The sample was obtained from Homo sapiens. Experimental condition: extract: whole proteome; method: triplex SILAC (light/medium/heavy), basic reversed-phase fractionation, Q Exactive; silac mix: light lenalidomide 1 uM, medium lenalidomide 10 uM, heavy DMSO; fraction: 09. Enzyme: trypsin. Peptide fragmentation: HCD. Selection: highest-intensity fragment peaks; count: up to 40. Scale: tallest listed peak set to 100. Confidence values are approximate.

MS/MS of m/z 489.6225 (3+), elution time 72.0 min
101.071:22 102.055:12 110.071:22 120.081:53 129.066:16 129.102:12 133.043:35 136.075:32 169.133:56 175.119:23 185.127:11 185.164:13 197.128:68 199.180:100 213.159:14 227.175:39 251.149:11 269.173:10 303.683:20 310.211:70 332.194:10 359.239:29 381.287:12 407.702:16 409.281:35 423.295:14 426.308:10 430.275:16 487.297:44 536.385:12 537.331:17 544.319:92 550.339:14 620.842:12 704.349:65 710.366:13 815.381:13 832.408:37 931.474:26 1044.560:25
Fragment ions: 175.119 y1; 359.239 y3; 430.275 y4; 487.297 y5; 544.319 y6; 704.349 y7; 832.408 y8; 931.474 y9; 1044.560 y10; 620.842 y12++; 227.175 b2; 423.295 b4; 536.385 b5; 815.381 y8-NH3; 199.180 a2; 129.066 internal GA; 169.133 internal PV-CO; 185.127 internal AL; 185.164 internal VL-CO; 197.128 internal PV; 213.159 internal VL; 310.211 internal LPV; 409.281 internal PVLV; 101.071 imm(Q); 133.043 imm(C(cam))
Peptide: LLPVLVQC[+57.0215]GGAALR (0.99)
PTMs: carbamidomethylation on C8
Precursor error: +1.2 ppm
Bonds covered: 10 of 13
From protein: tRNA (guanosine(18)-2'-O)-methyltransferase TARBP1 (TARBP1, Q13395)
Protein positions: 195-208
Organism: Homo sapiens
Neutral mass: 1465.846 Da
Residues whose order the peaks leave open: P3-V4, A12-L13